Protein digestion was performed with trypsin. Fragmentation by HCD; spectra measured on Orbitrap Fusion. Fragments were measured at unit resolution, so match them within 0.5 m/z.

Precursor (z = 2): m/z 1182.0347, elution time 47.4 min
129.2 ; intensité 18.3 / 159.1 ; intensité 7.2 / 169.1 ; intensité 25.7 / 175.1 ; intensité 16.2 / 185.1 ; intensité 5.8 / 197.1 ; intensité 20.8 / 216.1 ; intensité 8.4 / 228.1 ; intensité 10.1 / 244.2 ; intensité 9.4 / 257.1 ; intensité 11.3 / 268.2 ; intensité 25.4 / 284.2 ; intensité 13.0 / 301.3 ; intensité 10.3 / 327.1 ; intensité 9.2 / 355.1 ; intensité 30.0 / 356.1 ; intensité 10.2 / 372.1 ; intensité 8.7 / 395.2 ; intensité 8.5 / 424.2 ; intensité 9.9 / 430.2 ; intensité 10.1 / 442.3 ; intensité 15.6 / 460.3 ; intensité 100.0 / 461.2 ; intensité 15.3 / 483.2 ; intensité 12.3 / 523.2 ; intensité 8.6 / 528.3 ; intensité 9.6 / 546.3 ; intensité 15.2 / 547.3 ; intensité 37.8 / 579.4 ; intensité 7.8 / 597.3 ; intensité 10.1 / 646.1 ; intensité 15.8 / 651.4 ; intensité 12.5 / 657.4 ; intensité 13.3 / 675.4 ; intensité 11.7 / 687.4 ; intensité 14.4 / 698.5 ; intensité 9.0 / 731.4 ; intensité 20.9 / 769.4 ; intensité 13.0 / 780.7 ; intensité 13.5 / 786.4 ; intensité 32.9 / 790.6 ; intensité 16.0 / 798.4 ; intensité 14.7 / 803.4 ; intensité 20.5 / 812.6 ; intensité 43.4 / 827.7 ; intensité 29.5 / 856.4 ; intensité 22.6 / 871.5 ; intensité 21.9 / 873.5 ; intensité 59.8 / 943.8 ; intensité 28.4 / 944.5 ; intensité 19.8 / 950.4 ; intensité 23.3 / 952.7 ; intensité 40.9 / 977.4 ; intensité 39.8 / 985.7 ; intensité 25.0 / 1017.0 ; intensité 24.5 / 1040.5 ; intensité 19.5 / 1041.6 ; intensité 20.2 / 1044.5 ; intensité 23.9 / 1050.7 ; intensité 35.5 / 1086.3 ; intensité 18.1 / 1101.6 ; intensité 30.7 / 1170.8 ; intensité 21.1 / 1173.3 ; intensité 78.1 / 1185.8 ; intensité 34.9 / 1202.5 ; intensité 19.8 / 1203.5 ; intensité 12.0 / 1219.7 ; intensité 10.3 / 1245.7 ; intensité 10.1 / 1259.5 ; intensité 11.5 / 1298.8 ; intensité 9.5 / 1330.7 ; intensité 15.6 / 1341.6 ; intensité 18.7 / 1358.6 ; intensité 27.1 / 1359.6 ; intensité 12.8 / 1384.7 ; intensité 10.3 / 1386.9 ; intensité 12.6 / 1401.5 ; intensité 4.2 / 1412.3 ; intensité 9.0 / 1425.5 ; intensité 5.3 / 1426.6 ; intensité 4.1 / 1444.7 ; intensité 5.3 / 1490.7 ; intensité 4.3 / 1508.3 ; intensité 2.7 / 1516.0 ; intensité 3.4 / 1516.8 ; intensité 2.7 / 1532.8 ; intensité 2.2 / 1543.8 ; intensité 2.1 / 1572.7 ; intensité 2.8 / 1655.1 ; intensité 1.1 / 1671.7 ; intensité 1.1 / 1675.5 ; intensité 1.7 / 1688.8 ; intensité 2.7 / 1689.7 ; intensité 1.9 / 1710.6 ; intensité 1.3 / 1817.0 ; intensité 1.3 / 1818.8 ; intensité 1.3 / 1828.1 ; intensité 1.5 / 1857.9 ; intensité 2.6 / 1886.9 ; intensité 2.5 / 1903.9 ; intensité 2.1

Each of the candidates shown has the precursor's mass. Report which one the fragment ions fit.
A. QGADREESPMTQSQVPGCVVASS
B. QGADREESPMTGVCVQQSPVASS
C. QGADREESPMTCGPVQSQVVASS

Answer: B

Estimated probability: 0.99
Fragment annotation:
m/z 460.3: y5
m/z 547.3: y6 +S
m/z 675.4: y7 +Q
m/z 803.4: y8 +Q
m/z 1490.7: y15
m/z 257.1: b3 +QGA
m/z 372.1: b4 +D
m/z 528.3: b5 +R
m/z 657.4: b6 +E
m/z 786.4: b7 +E
m/z 873.5: b8 +S
m/z 1101.6: b10 +PM
m/z 1202.5: b11 +T
m/z 1259.5: b12 +G
m/z 1358.6: b13 +V
m/z 731.4: b14 2+ +C
m/z 1688.8: b16 +VQ
m/z 1903.9: b18 +QS
m/z 952.7: b18 2+
m/z 1050.7: b20 2+ +PV
m/z 175.1: y2-H2O
m/z 442.3: y5-H2O
m/z 1245.7: y13-NH3
m/z 1818.8: y18-NH3
m/z 169.1: b2-NH3
m/z 355.1: b4-NH3
m/z 769.4: b7-NH3
m/z 856.4: b8-NH3
m/z 1341.6: b13-NH3
m/z 1444.7: b14-NH3
m/z 1543.8: b15-NH3
m/z 1671.7: b16-NH3
m/z 1886.9: b18-NH3
m/z 1330.7: a13
m/z 1532.8: a15
m/z 1173.3: prec-H2O 2+
m/z 356.1: b4-NH3 isotope
m/z 461.2: y5 isotope
m/z 1203.5: b11 isotope
m/z 1359.6: b13 isotope